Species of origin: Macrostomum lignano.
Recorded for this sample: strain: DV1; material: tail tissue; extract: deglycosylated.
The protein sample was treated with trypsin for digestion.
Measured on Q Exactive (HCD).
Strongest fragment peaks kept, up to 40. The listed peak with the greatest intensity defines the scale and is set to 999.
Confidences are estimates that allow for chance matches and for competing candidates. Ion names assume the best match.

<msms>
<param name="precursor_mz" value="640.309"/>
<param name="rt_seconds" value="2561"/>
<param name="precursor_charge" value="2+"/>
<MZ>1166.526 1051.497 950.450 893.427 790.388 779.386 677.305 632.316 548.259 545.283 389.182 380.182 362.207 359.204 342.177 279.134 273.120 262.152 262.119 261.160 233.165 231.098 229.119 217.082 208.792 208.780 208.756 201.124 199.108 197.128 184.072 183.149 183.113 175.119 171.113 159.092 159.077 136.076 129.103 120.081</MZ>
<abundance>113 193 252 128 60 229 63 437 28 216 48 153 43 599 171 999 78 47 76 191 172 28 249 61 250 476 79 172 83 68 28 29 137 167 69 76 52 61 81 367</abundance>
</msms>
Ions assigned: 175.119 y1+ +R; 262.152 y2+ +S; 359.204 y3+ +P; 545.283 y4+ +W; 632.316 y5+ +S; 779.386 y6+ +F; 893.427 y7+ +N; 950.450 y8+ +G; 1051.497 y9+ +T; 1166.526 y10+ +D; 229.119 b2+ +LD; 342.177 y3-NH3+; 201.124 a2+; 159.077 int(TG); 217.082 int(DT); 262.119 int(NF); 273.120 int(TGN); 120.081 Imm-F; 159.092 Imm-W
Peptide: LDTGNFSWPSR, almost certain
Formula: C57H82N16O18
Monoisotopic mass: 1278.5993 Da
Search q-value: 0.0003
Order not fixed by the main ion series: none